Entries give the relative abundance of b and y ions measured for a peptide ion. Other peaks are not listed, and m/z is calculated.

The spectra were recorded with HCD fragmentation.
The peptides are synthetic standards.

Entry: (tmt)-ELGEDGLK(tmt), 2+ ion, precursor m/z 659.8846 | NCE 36
359.213 65 b1
376.276 43 y1
472.297 27 b2
489.360 6 y2
529.318 11 b3
546.381 100 y3
658.361 19 b4
661.408 21 y4
773.388 68 b5
790.451 6 y5
830.409 12 b6
847.472 28 y6
943.493 13 b7
960.556 28 y7

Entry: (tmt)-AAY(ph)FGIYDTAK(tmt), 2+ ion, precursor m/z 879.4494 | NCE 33
301.207 62 b1
372.244 39 b2
376.276 67 y1
447.313 26 y2
548.361 100 y3
615.274 35 b3
663.387 28 y4
762.343 22 b4
819.364 21 b5
826.451 45 y5
932.448 31 b6
939.535 11 y6
996.556 27 y7
1095.511 12 b7
1143.625 22 y8
1210.538 47 b8
1311.586 2 b9
1382.623 6 b10
1386.654 6 y9
1457.692 15 y10

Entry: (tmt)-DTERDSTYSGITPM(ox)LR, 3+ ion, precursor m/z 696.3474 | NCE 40
175.119 100 y1
288.203 24 y2
345.197 34 b1
366.198 18 b4^2+
423.711 45 b5^2+
435.238 2 y3
446.245 14 b2
467.227 7 b6^2+
517.751 10 b7^2+
532.291 10 y4
575.287 34 b3
599.283 13 b8^2+
633.339 12 y5
642.799 16 b9^2+
671.310 97 b10^2+
727.852 47 b11^2+
731.389 3 b4
746.423 3 y6
756.877 26 y13^2+
778.375 49 b12^2+
803.444 4 y7
826.902 8 b13^2+
846.415 8 b5
890.476 9 y8
933.448 44 b6
1034.495 3 b7
1341.612 14 b10
1454.696 3 b11